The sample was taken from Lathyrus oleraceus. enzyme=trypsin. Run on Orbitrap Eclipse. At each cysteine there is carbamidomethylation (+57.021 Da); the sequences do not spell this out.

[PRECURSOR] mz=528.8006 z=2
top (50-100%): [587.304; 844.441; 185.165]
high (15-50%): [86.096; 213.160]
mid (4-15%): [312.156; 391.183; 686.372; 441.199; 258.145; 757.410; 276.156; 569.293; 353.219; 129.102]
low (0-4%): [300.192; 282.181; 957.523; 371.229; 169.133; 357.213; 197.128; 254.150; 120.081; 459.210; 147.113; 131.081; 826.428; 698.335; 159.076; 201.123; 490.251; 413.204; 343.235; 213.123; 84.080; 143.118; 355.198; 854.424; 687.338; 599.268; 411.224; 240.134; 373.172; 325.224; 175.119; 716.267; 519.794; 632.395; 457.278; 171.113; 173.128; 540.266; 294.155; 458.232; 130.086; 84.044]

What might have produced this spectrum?
VISAVPVDEK (very strong, 99%)

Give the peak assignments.
imm(E-H2O) (84.044) | imm(K-NH3) (84.080) | imm(L/I) (86.096) | y1-H2O (129.102) | y1-NH3 (130.086) | int. SA-CO (131.081) | int. AV-CO (143.118) | y1 (147.113) | int. SA (159.076) | int. VP-CO (169.133) | int. AV (171.113) | int. IS-CO (173.128) | a2 (185.165) | int. VP (197.128) | int. IS (201.123) | b2 (213.160) | y2-H2O (258.145) | y2 (276.156) | b3-H2O (282.181) | y5^2+ (294.155) | b3 (300.192) | int. PVD (312.156) | a4 (343.235) | b4-H2O (353.219) | int. SAVP (355.198) | b4 (371.229) | y3-H2O (373.172) | y3 (391.183) | int. VPVD (411.224) | int. PVDE (441.199) | y4 (490.251) | precursor-H2O^2+ (519.794) | y5-H2O (569.293) | y5 (587.304) | y6 (686.372) | y7 (757.410) | y8-H2O (826.428) | y8 (844.441) | y9 (957.523)

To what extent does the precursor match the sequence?
The theoretical m/z is 528.8004, which gives an error of +0.4 ppm.

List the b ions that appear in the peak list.
b2, b3 and b4.

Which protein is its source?
Uncharacterized protein (KIW84_057006, A0A9D5AHJ7, Pisum sativum), residues 167 to 176.